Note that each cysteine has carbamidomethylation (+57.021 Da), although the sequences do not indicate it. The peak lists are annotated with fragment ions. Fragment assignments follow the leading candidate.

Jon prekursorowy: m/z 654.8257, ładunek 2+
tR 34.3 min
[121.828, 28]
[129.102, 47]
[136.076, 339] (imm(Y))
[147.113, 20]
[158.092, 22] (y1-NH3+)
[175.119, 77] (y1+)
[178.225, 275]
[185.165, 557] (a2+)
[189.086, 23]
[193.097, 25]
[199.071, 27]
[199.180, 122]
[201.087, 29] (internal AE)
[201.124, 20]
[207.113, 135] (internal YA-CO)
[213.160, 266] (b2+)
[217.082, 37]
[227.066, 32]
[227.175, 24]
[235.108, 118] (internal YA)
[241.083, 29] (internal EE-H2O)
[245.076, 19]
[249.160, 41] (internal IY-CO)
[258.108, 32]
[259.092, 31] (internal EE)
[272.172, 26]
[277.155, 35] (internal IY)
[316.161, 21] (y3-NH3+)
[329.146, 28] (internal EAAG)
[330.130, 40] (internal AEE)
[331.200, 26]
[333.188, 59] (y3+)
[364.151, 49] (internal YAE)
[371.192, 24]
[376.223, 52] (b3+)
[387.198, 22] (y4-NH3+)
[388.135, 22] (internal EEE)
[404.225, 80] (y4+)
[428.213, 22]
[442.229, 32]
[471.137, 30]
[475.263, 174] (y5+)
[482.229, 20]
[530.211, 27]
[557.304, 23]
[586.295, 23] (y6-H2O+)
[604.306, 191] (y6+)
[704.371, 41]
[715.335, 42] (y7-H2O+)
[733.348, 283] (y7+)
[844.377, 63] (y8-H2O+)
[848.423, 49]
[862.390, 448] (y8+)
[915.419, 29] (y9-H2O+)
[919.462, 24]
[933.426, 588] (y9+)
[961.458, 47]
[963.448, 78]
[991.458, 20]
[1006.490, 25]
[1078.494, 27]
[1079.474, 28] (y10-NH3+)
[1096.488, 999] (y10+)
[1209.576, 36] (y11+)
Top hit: VIYAEEEAAGTR
P(correct): 0.99
PTMs: none; Error: +0.8 ppm; Intensity explained: 80%; Bonds covered: 10 of 11; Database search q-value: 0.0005; Specificity: one end was not made by the enzyme; Order taken from the database: G10-T11

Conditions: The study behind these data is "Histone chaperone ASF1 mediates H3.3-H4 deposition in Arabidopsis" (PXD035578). organism=Arabidopsis thaliana. Recorded for this sample: strain: Col-0; method: IP-MS, 140 min gradient, Orbitrap. The protease used was trypsin. MS/MS fragmentation: HCD.